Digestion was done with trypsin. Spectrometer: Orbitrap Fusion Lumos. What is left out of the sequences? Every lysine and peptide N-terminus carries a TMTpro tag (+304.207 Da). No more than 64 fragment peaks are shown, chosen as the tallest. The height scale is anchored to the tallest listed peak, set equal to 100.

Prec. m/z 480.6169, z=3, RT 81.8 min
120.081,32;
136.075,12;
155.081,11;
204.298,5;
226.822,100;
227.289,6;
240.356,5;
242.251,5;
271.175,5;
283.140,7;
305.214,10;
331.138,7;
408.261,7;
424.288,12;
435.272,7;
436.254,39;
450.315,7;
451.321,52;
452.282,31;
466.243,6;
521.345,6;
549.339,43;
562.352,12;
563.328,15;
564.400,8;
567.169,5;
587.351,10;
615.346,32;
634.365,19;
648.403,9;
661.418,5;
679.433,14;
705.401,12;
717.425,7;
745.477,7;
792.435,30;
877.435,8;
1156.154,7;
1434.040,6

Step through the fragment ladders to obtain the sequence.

The precursor at m/z 480.6169 with charge 3+ has a neutral mass of 1438.829 Da.

Reading from the C-terminal end, the y series starts at water plus a proton (19.018):
y(n) 435.272: +416.254 = a stretch that the mass alone does not identify
y(n) 563.328: +128.056 = Q
y(n) 634.365: +71.037 = A
y(n) 705.401: +71.036 = A
y(n) 792.435: +87.034 = S
Going from the last y ion to the whole peptide (MH+): 647.40 = a stretch that the mass alone does not identify

The b ladder begins at 1.007 (a proton) and is read from the N-terminus:
b1 436.254: +435.247 = M with the terminal +304.21
b2 549.339: +113.085 = L/I
b3 648.403: +99.064 = V

These steps get as far as MLVSAAQ{416.254}, leaving the gaps open. Each L may be isoleucine.

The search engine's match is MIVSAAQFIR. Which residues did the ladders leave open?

- FIR: calculated 416.254, observed 416.254
The whole peptide comes to 1438.829 Da, against 1438.829 measured.

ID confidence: 0.99
Interpreted peaks: 120.081 [Imm-F], 271.175 [y2-NH3+], 305.214 [tag ion], 408.261 [a1+], 435.272 [y3+], 436.254 [b1+], 521.345 [a2+], 549.339 [b2+], 563.328 [y4+], 634.365 [y5+], 648.403 [b3+], 705.401 [y6+], 717.425 [b4-H2O+], 792.435 [y7+]